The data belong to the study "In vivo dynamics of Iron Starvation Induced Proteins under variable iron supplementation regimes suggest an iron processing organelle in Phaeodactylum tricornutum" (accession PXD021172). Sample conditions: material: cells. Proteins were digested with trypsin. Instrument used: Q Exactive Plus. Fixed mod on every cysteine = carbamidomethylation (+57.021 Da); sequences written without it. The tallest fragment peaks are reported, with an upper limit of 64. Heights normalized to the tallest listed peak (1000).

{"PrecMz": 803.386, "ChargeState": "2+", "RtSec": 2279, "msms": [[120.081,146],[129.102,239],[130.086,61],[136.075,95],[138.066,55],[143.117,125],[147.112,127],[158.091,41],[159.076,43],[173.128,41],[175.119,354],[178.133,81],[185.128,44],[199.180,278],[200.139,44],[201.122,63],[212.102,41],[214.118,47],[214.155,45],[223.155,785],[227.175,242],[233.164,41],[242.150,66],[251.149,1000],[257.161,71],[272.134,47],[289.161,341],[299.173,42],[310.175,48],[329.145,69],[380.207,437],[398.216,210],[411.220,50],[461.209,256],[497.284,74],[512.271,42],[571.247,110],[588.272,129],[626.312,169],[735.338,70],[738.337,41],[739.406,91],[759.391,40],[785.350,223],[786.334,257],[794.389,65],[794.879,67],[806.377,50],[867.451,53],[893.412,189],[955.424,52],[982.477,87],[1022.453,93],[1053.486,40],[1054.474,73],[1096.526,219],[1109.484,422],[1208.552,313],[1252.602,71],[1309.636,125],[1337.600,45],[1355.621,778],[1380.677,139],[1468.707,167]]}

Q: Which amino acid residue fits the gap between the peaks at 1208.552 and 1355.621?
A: The peaks are 147.069 apart, matching phenylalanine (F) with residue mass 147.068.

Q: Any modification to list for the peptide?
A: Negative.

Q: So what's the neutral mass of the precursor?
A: Evaluating 2 × (m/z − 1.00728) gives 1604.757 Da.

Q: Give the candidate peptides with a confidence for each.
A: HLFVSESAFPNSDR
Conf.: 99%
Runners-up: none found

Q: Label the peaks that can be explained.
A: b2 251.15 | a2 223.16 | y12 1355.62 | b3-18 380.21 | y10 1109.48 | y1 175.12 | y11 1208.55 | b3 398.22 | y8 893.41 | y13 1468.71 | Imm-F 120.08 | y5 588.27 | y5-17 571.25 | y9 1022.45 | b4 497.28 | y6 735.34 | y7 806.38 | y2-18 272.13 | y12-18 1337.60 | internal SA 159.08 | y1-17 158.09 | internal PN 212.10
Likely co-fragmented peptide: ILAGGVNDQINTTYK [z=2] - y1 147.11 | b2 227.18 | y2 310.18 | y3 411.22 | y4 512.27 | y5 626.31 | y7 867.45 | y8 982.48 | y9 1096.53 | y12 1309.64 | y13 1380.68